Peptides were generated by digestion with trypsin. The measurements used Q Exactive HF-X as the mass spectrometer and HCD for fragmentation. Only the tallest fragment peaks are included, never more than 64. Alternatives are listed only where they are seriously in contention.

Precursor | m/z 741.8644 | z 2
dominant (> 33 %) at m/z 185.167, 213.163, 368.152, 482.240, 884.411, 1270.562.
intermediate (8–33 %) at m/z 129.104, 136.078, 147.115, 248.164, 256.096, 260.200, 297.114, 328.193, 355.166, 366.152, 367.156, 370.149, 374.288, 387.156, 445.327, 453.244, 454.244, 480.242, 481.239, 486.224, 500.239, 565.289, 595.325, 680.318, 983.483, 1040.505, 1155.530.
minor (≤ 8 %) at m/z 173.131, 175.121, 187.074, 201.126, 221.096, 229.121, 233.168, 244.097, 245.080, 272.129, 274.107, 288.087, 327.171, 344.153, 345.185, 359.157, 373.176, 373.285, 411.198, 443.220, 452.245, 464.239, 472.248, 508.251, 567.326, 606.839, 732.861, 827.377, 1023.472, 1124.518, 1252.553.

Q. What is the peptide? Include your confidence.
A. VIDDGVGFDTSETK
Estimated confidence: 0.99

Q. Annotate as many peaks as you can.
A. 129.104 [y1-18], 147.115 [y1], 185.167 [a2], 201.126 [ID-28 internal], 213.163 [b2], 229.121 [ID internal], 248.164 [y2], 272.129 [DGV internal], 288.087 [DDG internal], 328.193 [b3], 344.153 [IDD internal], 387.156 [DDGV internal], 443.220 [b4], 464.239 [y4], 472.248 [a5], 500.239 [b5], 565.289 [y5], 680.318 [y6], 732.861 [precursor-18(2+)], 884.411 [y8], 983.483 [y9], 1023.472 [y10-17], 1040.505 [y10], 1155.530 [y11], 1252.553 [y12-18], 1270.562 [y12]

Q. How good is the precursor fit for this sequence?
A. That is an error of +17.3 ppm, since the calculated m/z is 741.8516.

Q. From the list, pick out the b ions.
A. b2, b3, b4 and b5.

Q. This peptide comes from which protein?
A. Sensor histidine kinase (RAK27_16565, A0AAW9JXE7, Carnobacterium maltaromaticum), residues 299 to 312.